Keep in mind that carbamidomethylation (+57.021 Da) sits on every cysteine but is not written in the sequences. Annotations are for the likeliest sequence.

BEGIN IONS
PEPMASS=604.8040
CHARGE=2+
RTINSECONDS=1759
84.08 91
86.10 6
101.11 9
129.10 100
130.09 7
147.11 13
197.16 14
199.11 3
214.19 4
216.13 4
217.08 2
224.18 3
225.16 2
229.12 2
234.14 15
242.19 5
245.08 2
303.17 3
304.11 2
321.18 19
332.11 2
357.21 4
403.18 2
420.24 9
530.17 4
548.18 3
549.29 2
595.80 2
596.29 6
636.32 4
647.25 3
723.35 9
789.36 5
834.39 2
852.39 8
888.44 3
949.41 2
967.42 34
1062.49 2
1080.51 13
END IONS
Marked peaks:
y1 +K	147.11
y2 +S	234.14
y3 +S	321.18
y4 +V	420.24
y5 +E	549.29
y6 +S	636.32
y7 +S	723.35
y8 +E	852.39
y9 +D	967.42
y10 +I	1080.51
b2 +KI	242.19
b3 +D	357.21
b7	789.36
b10 +VSS	1062.49
y1-H2O	129.10
y1-NH3	130.09
y2-H2O	216.13
y3-H2O	303.17
y8-H2O	834.39
y9-H2O	949.41
b2-H2O	224.18
b2-NH3	225.16
a1	101.11
a2	214.19
prec-H2O²⁺	595.80
prec-NH3²⁺	596.29
internal-ES	217.08
internal-ID	229.12
internal-DE	245.08
internal-ESS	304.11
internal-DES	332.11
internal-SSEV	403.18
imm(K-NH3)	84.08
imm(L/I)	86.10
Peptide: KIDESSEVSSK, probability 0.99
Formula: C49H85N13O22
Mass error: +0.2 ppm
Share of listed intensity explained: 93%
Bond coverage: 10 of 10
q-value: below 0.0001
Organism: Danio rerio
Precursor neutral mass: 1207.593 Da
Residues the ladder does not order: none

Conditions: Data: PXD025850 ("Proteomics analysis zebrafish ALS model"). Organism(s): Danio rerio. Proteins were cut into peptides with trypsin. MS used: Q Exactive.